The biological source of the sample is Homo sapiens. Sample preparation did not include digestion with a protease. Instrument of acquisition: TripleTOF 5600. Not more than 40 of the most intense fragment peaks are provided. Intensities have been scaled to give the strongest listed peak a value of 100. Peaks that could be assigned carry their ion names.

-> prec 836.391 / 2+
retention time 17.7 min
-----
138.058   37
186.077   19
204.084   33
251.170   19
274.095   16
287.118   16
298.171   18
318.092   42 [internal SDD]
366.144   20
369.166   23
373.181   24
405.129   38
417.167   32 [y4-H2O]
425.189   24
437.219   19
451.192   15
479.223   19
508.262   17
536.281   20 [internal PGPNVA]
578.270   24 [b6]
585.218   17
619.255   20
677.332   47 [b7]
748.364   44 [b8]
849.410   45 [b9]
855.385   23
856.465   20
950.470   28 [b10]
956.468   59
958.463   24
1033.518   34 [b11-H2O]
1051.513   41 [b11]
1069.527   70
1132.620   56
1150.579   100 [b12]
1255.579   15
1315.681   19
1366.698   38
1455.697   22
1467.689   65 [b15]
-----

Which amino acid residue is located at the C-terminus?
Serine [S].

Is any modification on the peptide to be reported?
No, none to report.

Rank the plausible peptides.
DPPGPNVATTTVSDDVS (confident, 99%)

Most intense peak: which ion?
The peak at m/z 1150.579 belongs to b12, i.e. the first 12 residues (DPPGPNVATTTV), charge 1+.